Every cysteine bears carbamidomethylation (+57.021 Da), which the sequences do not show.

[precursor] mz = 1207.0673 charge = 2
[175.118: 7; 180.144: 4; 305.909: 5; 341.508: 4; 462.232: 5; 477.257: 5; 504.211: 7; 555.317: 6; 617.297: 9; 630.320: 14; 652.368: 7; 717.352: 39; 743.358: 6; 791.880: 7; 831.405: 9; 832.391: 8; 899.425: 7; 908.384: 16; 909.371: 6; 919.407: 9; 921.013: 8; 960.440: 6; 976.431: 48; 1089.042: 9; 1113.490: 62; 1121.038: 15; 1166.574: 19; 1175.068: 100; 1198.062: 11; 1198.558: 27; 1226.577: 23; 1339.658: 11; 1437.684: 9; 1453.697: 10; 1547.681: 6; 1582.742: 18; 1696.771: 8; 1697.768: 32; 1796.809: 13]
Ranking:
1. GDLAM(ox)LVDENLIHGSDSPASAER, confident, 99%
Modifications: oxidation on M5 | Calculated mass: 2412.1227 Da | Mass error: -1.1 ppm | Matched intensity: 85% | From protein: Nucleoside diphosphate kinase (ndk, A0A0D8FYY3) | Protein positions: 104-126 | Observed mass: 2412.120 Da | Stretches of unproven order: G1-D2, L3-M5, P18-A19, S20-E22
Peak labels:
  1175.068 precursor-CH4SO^2
  1113.490 y11
  976.431 y10
  717.352 y7
  1697.768 y16
  1198.558 precursor-NH3^2
  1226.577 y12
  1582.742 y15
  1121.038 y21^2
  630.320 y6
  1796.809 y17
  1339.658 y13
  1198.062 precursor-H2O^2
  1453.697 y14
  1089.042 y21-CH4SO^2
  831.405 b8
  617.297 b6
  1437.684 b13
  919.407 y9
  1696.771 b16
  832.391 y8
  175.118 y1
  504.211 b5
  652.368 b7-CH4SO
  791.880 y15^2
  960.440 b9
  462.232 y4

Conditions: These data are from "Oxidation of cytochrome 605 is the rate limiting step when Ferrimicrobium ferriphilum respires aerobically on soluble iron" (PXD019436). Sample origin: Ferrimicrobium acidiphilum DSM 19497. The sample: strain: DSM 19497; material: cells. Proteins were cut into peptides with trypsin. Which instrument and fragmentation? Orbitrap Fusion and HCD.